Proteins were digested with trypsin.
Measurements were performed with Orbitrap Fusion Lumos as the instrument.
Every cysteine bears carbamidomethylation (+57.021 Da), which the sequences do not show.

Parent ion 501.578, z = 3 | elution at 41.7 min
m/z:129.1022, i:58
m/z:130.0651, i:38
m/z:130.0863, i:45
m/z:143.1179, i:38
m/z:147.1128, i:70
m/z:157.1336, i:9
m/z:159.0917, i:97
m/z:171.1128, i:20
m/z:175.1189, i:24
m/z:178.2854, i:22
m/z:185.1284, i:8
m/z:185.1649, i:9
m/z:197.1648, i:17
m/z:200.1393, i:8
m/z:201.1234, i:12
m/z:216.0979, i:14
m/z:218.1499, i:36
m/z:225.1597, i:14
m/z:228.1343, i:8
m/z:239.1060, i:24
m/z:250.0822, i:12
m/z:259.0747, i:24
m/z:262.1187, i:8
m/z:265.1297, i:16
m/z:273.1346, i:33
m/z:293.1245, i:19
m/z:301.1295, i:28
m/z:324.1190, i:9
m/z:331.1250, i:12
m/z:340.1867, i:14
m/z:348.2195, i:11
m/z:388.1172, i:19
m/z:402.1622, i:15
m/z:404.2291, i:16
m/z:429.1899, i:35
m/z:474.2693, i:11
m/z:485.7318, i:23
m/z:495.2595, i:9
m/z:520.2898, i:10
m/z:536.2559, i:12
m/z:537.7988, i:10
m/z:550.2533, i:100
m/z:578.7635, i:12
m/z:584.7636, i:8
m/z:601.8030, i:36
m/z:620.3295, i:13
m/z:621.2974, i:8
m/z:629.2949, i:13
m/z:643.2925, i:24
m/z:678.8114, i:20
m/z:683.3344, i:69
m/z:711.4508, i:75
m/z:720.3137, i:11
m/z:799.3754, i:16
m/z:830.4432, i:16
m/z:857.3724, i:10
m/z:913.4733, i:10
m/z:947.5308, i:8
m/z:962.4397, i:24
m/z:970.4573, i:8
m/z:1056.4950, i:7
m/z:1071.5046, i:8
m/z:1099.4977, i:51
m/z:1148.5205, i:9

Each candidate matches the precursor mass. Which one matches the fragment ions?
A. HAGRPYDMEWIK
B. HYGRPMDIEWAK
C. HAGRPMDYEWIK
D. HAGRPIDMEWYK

B; HYGRPMDIEWAK. Totals of matched b and y ions: 3 for A, 14 for B, 3 for C and 3 for D.

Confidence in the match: 99%
Annotation: {"b9^2": 550.2533, "W immonium": 159.0917, "y1": 147.1128, "y11^2": 683.3344, "y1-H2O": 129.1022, "b9": 1099.4977, "y1-NH3": 130.0863, "y2": 218.1499, "y10^2": 601.8030, "b7^2": 429.1899, "a2": 273.1346, "b2": 301.1295, "b10^2": 643.2925, "b8^2": 485.7318, "b11^2": 678.8114, "y3": 404.2291, "y2-NH3": 201.1234, "b7": 857.3724, "y2-H2O": 200.1393, "b8": 970.4573, "a9": 1071.5046}